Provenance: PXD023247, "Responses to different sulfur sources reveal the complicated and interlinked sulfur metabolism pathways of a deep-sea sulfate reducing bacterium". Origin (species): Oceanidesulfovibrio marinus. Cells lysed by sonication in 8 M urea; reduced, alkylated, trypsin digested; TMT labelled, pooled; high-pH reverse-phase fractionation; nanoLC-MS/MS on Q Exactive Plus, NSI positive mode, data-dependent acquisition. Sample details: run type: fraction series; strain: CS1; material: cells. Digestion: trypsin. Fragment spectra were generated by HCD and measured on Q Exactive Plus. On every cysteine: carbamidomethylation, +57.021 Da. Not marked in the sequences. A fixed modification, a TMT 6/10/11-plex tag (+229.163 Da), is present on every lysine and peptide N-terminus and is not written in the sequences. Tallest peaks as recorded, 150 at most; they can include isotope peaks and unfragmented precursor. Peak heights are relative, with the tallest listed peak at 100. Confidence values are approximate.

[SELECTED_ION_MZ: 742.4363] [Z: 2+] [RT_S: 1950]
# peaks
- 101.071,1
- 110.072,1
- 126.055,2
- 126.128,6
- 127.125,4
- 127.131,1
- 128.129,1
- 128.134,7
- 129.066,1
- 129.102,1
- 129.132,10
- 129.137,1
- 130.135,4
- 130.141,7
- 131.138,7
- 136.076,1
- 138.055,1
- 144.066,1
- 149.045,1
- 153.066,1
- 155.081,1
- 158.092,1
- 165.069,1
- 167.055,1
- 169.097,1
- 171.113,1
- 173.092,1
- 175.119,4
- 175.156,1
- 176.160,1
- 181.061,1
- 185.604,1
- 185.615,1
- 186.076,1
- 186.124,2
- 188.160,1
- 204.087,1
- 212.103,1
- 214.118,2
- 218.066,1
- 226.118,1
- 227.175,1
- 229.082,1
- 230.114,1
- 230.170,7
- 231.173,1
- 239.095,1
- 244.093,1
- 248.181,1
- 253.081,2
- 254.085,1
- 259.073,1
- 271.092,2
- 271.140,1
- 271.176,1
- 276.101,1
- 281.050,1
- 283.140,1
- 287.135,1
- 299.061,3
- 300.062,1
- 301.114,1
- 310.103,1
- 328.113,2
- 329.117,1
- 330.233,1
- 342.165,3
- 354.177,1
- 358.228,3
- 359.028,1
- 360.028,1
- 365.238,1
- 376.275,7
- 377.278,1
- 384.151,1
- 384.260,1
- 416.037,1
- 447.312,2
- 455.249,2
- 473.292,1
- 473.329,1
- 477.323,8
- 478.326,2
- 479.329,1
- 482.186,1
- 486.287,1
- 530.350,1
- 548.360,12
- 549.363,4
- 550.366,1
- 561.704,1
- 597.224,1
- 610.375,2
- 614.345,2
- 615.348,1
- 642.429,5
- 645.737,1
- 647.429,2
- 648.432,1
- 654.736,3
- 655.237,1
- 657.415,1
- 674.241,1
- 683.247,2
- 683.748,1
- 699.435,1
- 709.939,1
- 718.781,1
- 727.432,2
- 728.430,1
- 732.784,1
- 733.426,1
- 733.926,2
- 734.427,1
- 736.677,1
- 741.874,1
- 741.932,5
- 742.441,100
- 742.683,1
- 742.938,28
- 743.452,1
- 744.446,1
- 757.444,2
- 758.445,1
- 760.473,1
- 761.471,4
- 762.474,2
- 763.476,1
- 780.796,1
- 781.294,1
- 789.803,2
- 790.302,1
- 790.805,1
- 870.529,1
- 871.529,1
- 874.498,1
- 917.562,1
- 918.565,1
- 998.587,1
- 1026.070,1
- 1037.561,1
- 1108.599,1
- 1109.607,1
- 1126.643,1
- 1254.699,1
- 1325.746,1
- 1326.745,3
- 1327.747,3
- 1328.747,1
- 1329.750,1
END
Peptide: QQQLFYAK, very strong, 99%
Modified residues: only the fixed ones
Molecular formula: C64[13C]8H112N14[15N]2O17
Theoretical neutral mass: 1482.8600 Da
Error: -1.3 ppm
Matched intensity: 62%
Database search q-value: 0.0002
Protein: Class I SAM-dependent methyltransferase (E8L03_19545, A0ABX6NMW6)
Location: 248-255
Precursor neutral mass: 1482.858 Da
Stretches of unproven order: none
Peaks accounted for:
m/z 101.071: imm(Q)
m/z 126.128: tag reporter
m/z 127.125: tag reporter
m/z 127.131: tag reporter
m/z 128.129: tag reporter
m/z 128.134: tag reporter
m/z 129.132: tag reporter
m/z 129.137: tag reporter
m/z 130.135: tag reporter
m/z 130.141: tag reporter
m/z 131.138: tag reporter
m/z 136.076: imm(Y)
m/z 230.170: tag ion
m/z 231.173: tag ion iso1
m/z 330.233: a1
m/z 358.228: b1
m/z 376.275: y1
m/z 377.278: y1 iso1
m/z 447.312: y2
m/z 486.287: b2
m/z 610.375: y3
m/z 614.345: b3
m/z 615.348: b3 iso1
m/z 699.435: a4
m/z 727.432: b4
m/z 728.430: b4 iso1
m/z 733.426: parent-H2O++
m/z 733.926: parent-NH3++
m/z 734.427: parent-NH3++ iso1
m/z 742.441: parent++
m/z 742.938: parent++ iso1
m/z 757.444: y4
m/z 758.445: y4 iso1
m/z 870.529: y5
m/z 871.529: y5 iso1
m/z 874.498: b5
m/z 998.587: y6
m/z 1037.561: b6
m/z 1108.599: b7
m/z 1109.607: b7 iso1
m/z 1126.643: y7